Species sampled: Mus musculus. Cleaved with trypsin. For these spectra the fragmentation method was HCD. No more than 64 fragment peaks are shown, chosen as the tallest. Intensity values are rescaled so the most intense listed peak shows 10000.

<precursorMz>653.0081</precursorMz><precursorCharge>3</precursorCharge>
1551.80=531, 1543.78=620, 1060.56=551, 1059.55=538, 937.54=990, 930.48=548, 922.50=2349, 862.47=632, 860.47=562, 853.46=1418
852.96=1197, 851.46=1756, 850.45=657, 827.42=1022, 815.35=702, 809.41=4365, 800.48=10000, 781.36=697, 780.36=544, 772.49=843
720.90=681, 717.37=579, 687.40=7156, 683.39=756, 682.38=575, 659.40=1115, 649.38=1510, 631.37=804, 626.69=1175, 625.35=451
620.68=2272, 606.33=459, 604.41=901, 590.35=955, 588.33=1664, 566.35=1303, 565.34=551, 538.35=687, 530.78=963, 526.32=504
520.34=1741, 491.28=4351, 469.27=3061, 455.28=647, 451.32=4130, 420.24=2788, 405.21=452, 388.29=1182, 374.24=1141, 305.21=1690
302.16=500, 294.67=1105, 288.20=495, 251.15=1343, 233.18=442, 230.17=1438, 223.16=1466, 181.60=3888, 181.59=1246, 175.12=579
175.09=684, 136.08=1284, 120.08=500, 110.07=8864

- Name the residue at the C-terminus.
  Lysine (K)

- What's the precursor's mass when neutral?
  Multiplying (m/z − 1.00728) by 3 gives a neutral mass of 1956.002 Da.

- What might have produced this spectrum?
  {"(tmtpro)-DAPVLHIC(cam)ES(ph)K(tmtpro)": 0.99}

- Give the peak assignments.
  m/z 110.07: Imm-H
m/z 223.16: int(LH-CO)
m/z 251.15: int(LH)
m/z 305.21: intact tag
m/z 405.21: y4-H3PO4++
m/z 420.24: b1
m/z 451.32: y1
m/z 469.27: b6++
m/z 491.28: b2
m/z 520.34: y2-H3PO4
m/z 588.33: b3
m/z 649.38: y3-H3PO4
m/z 659.40: a4
m/z 687.40: b4
m/z 772.49: a5
m/z 800.48: b5
m/z 809.41: y4-H3PO4
m/z 922.50: y5-H3PO4
m/z 937.54: b6
m/z 1059.55: y6-H3PO4
m/z 1060.56: y6-H3PO4 isotope

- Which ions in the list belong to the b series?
  b1, b2, b3, b4, b5 and b6.